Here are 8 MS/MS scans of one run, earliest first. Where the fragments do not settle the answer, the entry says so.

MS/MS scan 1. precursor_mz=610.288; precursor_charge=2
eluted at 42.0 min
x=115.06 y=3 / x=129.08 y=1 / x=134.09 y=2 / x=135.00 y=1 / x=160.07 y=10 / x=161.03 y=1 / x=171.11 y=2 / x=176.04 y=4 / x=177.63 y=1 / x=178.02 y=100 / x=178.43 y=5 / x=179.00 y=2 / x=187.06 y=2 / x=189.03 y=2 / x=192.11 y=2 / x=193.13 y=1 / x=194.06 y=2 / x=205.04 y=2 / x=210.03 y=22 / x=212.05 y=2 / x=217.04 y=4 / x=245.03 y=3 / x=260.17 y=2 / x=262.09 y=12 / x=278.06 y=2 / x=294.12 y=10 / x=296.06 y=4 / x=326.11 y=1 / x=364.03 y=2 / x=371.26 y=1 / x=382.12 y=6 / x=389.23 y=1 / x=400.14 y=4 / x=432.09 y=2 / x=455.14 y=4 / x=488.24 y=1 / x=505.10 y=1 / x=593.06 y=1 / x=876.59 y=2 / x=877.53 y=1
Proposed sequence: DEVDDSAVELK (0.90)
Peaks accounted for:
x=115.06 y=3 (none) / x=129.08 y=1 (none) / x=134.09 y=2 (none) / x=135.00 y=1 (none) / x=160.07 y=10 (none) / x=161.03 y=1 (none) / x=171.11 y=2 (none) / x=176.04 y=4 (none) / x=177.63 y=1 (none) / x=178.02 y=100 (none) / x=178.43 y=5 (none) / x=179.00 y=2 (none) / x=187.06 y=2 (none) / x=189.03 y=2 (none) / x=192.11 y=2 (none) / x=193.13 y=1 (none) / x=194.06 y=2 (none) / x=205.04 y=2 (none) / x=210.03 y=22 (none) / x=212.05 y=2 (none) / x=217.04 y=4 (a2) / x=245.03 y=3 (b2) / x=260.17 y=2 (none) / x=262.09 y=12 (none) / x=278.06 y=2 (none) / x=294.12 y=10 (none) / x=296.06 y=4 (none) / x=326.11 y=1 (none) / x=364.03 y=2 (none) / x=371.26 y=1 (none) / x=382.12 y=6 (none) / x=389.23 y=1 (none) / x=400.14 y=4 (none) / x=432.09 y=2 (none) / x=455.14 y=4 (none) / x=488.24 y=1 (none) / x=505.10 y=1 (none) / x=593.06 y=1 (none) / x=876.59 y=2 (none) / x=877.53 y=1 (none)

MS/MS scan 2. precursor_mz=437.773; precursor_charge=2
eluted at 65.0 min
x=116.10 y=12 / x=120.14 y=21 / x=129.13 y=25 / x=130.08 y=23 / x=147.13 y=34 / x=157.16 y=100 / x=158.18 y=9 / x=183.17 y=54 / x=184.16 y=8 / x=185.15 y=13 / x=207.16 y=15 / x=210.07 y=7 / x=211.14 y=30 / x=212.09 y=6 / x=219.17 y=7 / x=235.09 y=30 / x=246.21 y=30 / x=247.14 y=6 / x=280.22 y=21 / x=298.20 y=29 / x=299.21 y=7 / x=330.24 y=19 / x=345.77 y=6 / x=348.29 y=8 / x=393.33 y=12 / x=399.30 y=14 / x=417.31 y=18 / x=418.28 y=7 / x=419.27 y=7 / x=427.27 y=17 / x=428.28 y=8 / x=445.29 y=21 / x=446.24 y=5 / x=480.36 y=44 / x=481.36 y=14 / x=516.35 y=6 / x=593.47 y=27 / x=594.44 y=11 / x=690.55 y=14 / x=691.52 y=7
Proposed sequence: AIPLSFVK (0.99)
Peaks accounted for:
x=116.10 y=12 (none) / x=120.14 y=21 (F immonium) / x=129.13 y=25 (y1-H2O) / x=130.08 y=23 (none) / x=147.13 y=34 (y1) / x=157.16 y=100 (a2) / x=158.18 y=9 (none) / x=183.17 y=54 (none) / x=184.16 y=8 (none) / x=185.15 y=13 (b2) / x=207.16 y=15 (none) / x=210.07 y=7 (none) / x=211.14 y=30 (none) / x=212.09 y=6 (none) / x=219.17 y=7 (none) / x=235.09 y=30 (none) / x=246.21 y=30 (y2) / x=247.14 y=6 (none) / x=280.22 y=21 (none) / x=298.20 y=29 (none) / x=299.21 y=7 (none) / x=330.24 y=19 (none) / x=345.77 y=6 (y6²⁺) / x=348.29 y=8 (none) / x=393.33 y=12 (y3) / x=399.30 y=14 (none) / x=417.31 y=18 (none) / x=418.28 y=7 (none) / x=419.27 y=7 (none) / x=427.27 y=17 (none) / x=428.28 y=8 (none) / x=445.29 y=21 (none) / x=446.24 y=5 (none) / x=480.36 y=44 (y4) / x=481.36 y=14 (y4 isotope) / x=516.35 y=6 (none) / x=593.47 y=27 (y5) / x=594.44 y=11 (y5 isotope) / x=690.55 y=14 (y6) / x=691.52 y=7 (y6 isotope)

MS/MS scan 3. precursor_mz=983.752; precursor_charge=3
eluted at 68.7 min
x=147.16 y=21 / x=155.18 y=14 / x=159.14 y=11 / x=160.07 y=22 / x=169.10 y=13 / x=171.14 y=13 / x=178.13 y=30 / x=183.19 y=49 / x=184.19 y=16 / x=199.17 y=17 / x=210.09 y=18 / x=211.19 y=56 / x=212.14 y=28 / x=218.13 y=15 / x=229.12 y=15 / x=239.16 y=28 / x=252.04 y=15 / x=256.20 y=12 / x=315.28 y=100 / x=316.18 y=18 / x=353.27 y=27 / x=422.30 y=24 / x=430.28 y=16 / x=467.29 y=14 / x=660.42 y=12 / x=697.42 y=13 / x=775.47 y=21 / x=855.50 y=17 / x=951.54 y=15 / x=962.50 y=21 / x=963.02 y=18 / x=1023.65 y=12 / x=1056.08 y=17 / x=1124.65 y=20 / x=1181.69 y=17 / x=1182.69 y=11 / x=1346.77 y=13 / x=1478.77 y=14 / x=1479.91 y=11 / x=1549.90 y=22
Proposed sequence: TYDSYLGDDYVRAM(ox)TN(deam)LRQC(cam)STSSE (0.20); else TYDSYLGDDYVRAM(ox)TNLRQ(deam)C(cam)STSSE (0.10)
Peaks accounted for (best match):
x=147.16 y=21 (none) / x=155.18 y=14 (none) / x=159.14 y=11 (none) / x=160.07 y=22 (none) / x=169.10 y=13 (none) / x=171.14 y=13 (none) / x=178.13 y=30 (none) / x=183.19 y=49 (none) / x=184.19 y=16 (none) / x=199.17 y=17 (none) / x=210.09 y=18 (none) / x=211.19 y=56 (none) / x=212.14 y=28 (none) / x=218.13 y=15 (none) / x=229.12 y=15 (none) / x=239.16 y=28 (none) / x=252.04 y=15 (none) / x=256.20 y=12 (none) / x=315.28 y=100 (none) / x=316.18 y=18 (none) / x=353.27 y=27 (none) / x=422.30 y=24 (none) / x=430.28 y=16 (none) / x=467.29 y=14 (b4) / x=660.42 y=12 (none) / x=697.42 y=13 (none) / x=775.47 y=21 (none) / x=855.50 y=17 (none) / x=951.54 y=15 (y16-H2O²⁺) / x=962.50 y=21 (none) / x=963.02 y=18 (none) / x=1023.65 y=12 (none) / x=1056.08 y=17 (none) / x=1124.65 y=20 (none) / x=1181.69 y=17 (none) / x=1182.69 y=11 (none) / x=1346.77 y=13 (none) / x=1478.77 y=14 (none) / x=1479.91 y=11 (none) / x=1549.90 y=22 (none)

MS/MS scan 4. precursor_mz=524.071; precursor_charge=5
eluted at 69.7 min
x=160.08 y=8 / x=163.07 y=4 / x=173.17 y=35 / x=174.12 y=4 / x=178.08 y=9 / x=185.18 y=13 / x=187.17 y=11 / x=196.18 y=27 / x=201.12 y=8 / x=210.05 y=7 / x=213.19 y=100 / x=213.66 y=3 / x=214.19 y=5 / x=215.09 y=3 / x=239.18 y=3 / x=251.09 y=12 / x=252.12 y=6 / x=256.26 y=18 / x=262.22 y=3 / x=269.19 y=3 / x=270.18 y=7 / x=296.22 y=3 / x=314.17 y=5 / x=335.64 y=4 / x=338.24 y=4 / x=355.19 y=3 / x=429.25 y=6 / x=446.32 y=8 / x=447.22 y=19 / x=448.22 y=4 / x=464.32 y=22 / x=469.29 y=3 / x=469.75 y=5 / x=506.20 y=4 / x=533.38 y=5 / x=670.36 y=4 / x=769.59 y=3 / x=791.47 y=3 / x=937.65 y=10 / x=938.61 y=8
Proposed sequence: SLLVTLAC(cam)HHPSDFTPAVHASLDK (0.90)
Peaks accounted for:
x=160.08 y=8 (none) / x=163.07 y=4 (none) / x=173.17 y=35 (a2) / x=174.12 y=4 (none) / x=178.08 y=9 (none) / x=185.18 y=13 (none) / x=187.17 y=11 (none) / x=196.18 y=27 (none) / x=201.12 y=8 (b2) / x=210.05 y=7 (none) / x=213.19 y=100 (none) / x=213.66 y=3 (none) / x=214.19 y=5 (none) / x=215.09 y=3 (none) / x=239.18 y=3 (none) / x=251.09 y=12 (none) / x=252.12 y=6 (none) / x=256.26 y=18 (none) / x=262.22 y=3 (y2) / x=269.19 y=3 (none) / x=270.18 y=7 (none) / x=296.22 y=3 (b3-H2O) / x=314.17 y=5 (b3) / x=335.64 y=4 (none) / x=338.24 y=4 (none) / x=355.19 y=3 (none) / x=429.25 y=6 (none) / x=446.32 y=8 (none) / x=447.22 y=19 (none) / x=448.22 y=4 (none) / x=464.32 y=22 (none) / x=469.29 y=3 (y9²⁺) / x=469.75 y=5 (none) / x=506.20 y=4 (none) / x=533.38 y=5 (y5) / x=670.36 y=4 (y6) / x=769.59 y=3 (none) / x=791.47 y=3 (none) / x=937.65 y=10 (y9) / x=938.61 y=8 (none)

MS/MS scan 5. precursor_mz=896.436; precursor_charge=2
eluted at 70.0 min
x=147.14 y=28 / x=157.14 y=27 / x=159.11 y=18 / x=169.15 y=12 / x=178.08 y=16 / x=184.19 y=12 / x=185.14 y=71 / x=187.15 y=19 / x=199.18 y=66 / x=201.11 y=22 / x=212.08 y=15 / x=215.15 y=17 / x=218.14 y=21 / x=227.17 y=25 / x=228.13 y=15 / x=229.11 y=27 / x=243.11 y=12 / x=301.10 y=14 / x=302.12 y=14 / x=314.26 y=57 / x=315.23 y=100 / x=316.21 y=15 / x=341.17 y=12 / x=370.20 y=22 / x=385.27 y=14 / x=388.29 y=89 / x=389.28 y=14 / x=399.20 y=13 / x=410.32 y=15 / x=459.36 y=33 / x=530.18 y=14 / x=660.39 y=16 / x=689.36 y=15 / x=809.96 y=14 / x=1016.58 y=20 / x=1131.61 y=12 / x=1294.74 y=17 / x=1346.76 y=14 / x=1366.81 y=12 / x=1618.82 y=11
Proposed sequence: LAELAYDLDVDDAPGSK (0.99)
Peaks accounted for:
x=147.14 y=28 (y1) / x=157.14 y=27 (a2) / x=159.11 y=18 (none) / x=169.15 y=12 (none) / x=178.08 y=16 (none) / x=184.19 y=12 (none) / x=185.14 y=71 (b2) / x=187.15 y=19 (none) / x=199.18 y=66 (none) / x=201.11 y=22 (none) / x=212.08 y=15 (none) / x=215.15 y=17 (none) / x=218.14 y=21 (none) / x=227.17 y=25 (none) / x=228.13 y=15 (none) / x=229.11 y=27 (none) / x=243.11 y=12 (none) / x=301.10 y=14 (none) / x=302.12 y=14 (none) / x=314.26 y=57 (b3) / x=315.23 y=100 (none) / x=316.21 y=15 (none) / x=341.17 y=12 (none) / x=370.20 y=22 (y4-H2O) / x=385.27 y=14 (none) / x=388.29 y=89 (y4) / x=389.28 y=14 (y4 isotope) / x=399.20 y=13 (none) / x=410.32 y=15 (b4-NH3) / x=459.36 y=33 (y5) / x=530.18 y=14 (none) / x=660.39 y=16 (none) / x=689.36 y=15 (y7) / x=809.96 y=14 (none) / x=1016.58 y=20 (y10) / x=1131.61 y=12 (y11) / x=1294.74 y=17 (y12) / x=1346.76 y=14 (none) / x=1366.81 y=12 (none) / x=1618.82 y=11 (none)

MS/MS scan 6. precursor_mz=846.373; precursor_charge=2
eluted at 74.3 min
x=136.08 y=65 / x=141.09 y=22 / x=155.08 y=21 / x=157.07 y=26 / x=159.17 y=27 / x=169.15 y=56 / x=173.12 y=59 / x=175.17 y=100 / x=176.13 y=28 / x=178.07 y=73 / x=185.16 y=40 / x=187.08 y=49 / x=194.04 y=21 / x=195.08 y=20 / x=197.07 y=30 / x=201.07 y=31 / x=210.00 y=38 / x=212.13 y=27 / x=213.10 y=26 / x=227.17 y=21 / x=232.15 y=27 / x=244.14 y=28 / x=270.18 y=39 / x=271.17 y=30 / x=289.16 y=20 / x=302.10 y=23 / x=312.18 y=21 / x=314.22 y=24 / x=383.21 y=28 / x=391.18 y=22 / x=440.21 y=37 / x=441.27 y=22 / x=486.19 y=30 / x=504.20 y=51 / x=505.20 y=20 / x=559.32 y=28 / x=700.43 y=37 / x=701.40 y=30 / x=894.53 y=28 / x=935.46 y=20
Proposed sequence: ADDSDPVGGEFLAEGGGV (0.90)
Peaks accounted for:
x=136.08 y=65 (none) / x=141.09 y=22 (none) / x=155.08 y=21 (none) / x=157.07 y=26 (y2-H2O) / x=159.17 y=27 (a2) / x=169.15 y=56 (b2-H2O) / x=173.12 y=59 (none) / x=175.17 y=100 (y2) / x=176.13 y=28 (none) / x=178.07 y=73 (none) / x=185.16 y=40 (none) / x=187.08 y=49 (b2) / x=194.04 y=21 (none) / x=195.08 y=20 (none) / x=197.07 y=30 (none) / x=201.07 y=31 (none) / x=210.00 y=38 (none) / x=212.13 y=27 (none) / x=213.10 y=26 (none) / x=227.17 y=21 (none) / x=232.15 y=27 (y3) / x=244.14 y=28 (none) / x=270.18 y=39 (none) / x=271.17 y=30 (none) / x=289.16 y=20 (y4) / x=302.10 y=23 (b3) / x=312.18 y=21 (none) / x=314.22 y=24 (none) / x=383.21 y=28 (none) / x=391.18 y=22 (none) / x=440.21 y=37 (none) / x=441.27 y=22 (none) / x=486.19 y=30 (b5-H2O) / x=504.20 y=51 (b5) / x=505.20 y=20 (b5 isotope) / x=559.32 y=28 (none) / x=700.43 y=37 (b7) / x=701.40 y=30 (none) / x=894.53 y=28 (none) / x=935.46 y=20 (y10)

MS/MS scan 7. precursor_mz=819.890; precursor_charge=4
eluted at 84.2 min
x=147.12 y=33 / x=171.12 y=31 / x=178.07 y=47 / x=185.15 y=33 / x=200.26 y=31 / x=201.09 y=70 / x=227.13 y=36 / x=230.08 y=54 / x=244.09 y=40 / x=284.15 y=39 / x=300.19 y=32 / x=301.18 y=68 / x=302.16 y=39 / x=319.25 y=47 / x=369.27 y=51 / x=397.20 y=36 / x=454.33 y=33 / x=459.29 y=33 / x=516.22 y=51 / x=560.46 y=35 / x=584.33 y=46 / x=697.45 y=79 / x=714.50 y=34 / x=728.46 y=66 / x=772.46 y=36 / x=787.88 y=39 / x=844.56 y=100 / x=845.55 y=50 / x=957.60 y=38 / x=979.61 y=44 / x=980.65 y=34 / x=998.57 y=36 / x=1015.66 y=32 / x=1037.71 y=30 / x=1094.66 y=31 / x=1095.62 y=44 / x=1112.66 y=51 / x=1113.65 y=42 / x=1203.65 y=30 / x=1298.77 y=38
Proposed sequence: unassigned

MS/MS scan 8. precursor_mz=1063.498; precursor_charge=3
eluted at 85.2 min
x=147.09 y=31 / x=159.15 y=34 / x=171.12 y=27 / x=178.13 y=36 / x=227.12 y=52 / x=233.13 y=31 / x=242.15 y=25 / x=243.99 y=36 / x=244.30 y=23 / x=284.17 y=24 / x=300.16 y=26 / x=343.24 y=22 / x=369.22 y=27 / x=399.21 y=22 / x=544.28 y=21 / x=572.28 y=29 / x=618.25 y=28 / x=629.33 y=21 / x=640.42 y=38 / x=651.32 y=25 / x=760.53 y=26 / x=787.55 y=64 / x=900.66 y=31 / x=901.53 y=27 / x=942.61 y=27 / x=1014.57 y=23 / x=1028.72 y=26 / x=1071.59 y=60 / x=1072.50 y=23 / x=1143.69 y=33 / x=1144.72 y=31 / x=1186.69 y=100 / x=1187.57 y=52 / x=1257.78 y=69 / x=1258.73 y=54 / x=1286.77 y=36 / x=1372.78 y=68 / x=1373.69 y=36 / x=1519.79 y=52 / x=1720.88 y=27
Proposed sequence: no peptide assigned

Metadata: Enzyme: trypsin. The spectra were recorded with HCD fragmentation. The fragment scans are low resolution (about ±0.5 m/z).